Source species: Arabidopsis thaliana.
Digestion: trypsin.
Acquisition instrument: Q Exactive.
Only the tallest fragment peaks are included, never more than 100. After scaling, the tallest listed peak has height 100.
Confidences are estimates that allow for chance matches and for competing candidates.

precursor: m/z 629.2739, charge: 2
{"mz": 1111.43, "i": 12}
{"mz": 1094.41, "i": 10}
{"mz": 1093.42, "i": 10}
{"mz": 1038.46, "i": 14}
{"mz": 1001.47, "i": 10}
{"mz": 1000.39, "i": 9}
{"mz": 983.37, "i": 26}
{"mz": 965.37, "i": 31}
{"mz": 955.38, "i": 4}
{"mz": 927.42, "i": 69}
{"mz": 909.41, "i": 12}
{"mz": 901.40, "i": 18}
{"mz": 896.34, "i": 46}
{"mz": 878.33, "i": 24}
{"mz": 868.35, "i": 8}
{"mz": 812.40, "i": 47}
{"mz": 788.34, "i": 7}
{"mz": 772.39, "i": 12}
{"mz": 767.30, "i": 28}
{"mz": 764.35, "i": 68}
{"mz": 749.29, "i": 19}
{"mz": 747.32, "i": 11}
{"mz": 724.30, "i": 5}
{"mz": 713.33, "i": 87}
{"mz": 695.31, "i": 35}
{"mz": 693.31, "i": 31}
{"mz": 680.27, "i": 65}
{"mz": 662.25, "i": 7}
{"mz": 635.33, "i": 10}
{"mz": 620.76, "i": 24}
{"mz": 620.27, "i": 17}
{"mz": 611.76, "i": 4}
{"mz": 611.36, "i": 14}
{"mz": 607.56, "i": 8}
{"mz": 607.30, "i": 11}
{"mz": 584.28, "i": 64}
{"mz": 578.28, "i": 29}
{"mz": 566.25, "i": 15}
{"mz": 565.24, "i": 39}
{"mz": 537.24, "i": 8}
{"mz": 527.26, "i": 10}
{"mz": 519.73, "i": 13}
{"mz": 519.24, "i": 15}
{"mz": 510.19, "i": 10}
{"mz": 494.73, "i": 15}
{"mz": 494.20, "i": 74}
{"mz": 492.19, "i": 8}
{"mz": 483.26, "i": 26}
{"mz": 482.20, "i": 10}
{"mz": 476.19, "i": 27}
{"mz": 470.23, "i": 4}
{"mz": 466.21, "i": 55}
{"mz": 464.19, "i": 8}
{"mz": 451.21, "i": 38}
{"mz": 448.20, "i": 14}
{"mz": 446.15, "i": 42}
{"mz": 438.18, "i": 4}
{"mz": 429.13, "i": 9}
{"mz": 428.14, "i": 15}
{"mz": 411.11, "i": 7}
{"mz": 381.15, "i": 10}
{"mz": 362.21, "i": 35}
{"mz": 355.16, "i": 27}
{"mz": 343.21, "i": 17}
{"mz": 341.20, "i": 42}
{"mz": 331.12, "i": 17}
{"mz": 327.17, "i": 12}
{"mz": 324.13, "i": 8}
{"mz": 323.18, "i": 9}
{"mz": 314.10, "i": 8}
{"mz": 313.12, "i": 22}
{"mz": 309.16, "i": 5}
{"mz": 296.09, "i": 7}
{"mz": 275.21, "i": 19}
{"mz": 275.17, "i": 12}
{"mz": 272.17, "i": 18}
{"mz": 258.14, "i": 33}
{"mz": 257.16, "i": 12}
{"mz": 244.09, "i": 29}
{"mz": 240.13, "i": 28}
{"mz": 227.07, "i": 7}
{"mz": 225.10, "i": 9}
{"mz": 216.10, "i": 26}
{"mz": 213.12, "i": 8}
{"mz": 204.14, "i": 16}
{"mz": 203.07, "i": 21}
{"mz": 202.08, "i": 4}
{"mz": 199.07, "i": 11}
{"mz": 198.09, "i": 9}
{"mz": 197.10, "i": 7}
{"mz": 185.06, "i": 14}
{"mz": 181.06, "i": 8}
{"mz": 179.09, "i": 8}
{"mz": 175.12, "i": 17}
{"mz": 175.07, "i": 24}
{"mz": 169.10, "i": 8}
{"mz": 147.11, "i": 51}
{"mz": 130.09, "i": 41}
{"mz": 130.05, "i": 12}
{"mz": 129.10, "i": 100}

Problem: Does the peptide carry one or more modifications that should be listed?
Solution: Yes; cyclisation to pyroglutamate on the N-terminus.

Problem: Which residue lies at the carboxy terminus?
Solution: It is lysine (K).

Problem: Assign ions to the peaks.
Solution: 129.10 (y1-H2O); 130.09 (y1-NH3); 147.11 (y1); 175.07 (internal-DS-CO); 181.06 (b2-H2O); 185.06 (internal-DS-H2O); 197.10 (internal-SH-CO); 198.09 (internal-SQ-H2O); 199.07 (b2); 203.07 (internal-DS); 216.10 (internal-SQ); 225.10 (internal-SH); 257.16 (y2-H2O); 258.14 (y2-NH3); 275.17 (y2); 324.13 (internal-HAD); 362.21 (y3); 451.21 (y8²⁺); 466.21 (a5); 476.19 (b5-H2O); 492.19 (b10²⁺); 494.20 (b5); 494.73 (y9²⁺); 565.24 (b6); 578.28 (y5); 620.27 (precursor-H2O²⁺); 620.76 (precursor-NH3²⁺); 662.25 (b7-H2O); 680.27 (b7); 693.31 (y6); 747.32 (y7-NH3); 749.29 (b8-H2O); 764.35 (y7); 767.30 (b8); 868.35 (a9); 878.33 (b9-H2O); 896.34 (b9); 901.40 (y8); 955.38 (a10); 965.37 (b10-H2O); 983.37 (b10); 1093.42 (b11-H2O); 1094.41 (b11-NH3); 1111.43 (b11)

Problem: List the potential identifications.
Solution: [Gln->pyro-Glu]-QSASHADSESQK
Confidence: 99%

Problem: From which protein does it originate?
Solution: WIT1/2 N-terminal helical bundle domain-containing protein (AXX17_At2g28560, A0A178VW20), residues 223 to 234 (not unique: other genes encoding it, 2).

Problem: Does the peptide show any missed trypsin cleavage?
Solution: Missed sites: 0.

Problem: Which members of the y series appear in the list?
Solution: y1, y2, y3, y5, y6, y7, y8 and y9.

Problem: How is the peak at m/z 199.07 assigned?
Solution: Identity of m/z 199.07: b2 - the first 2 residues (QS), charge 1+.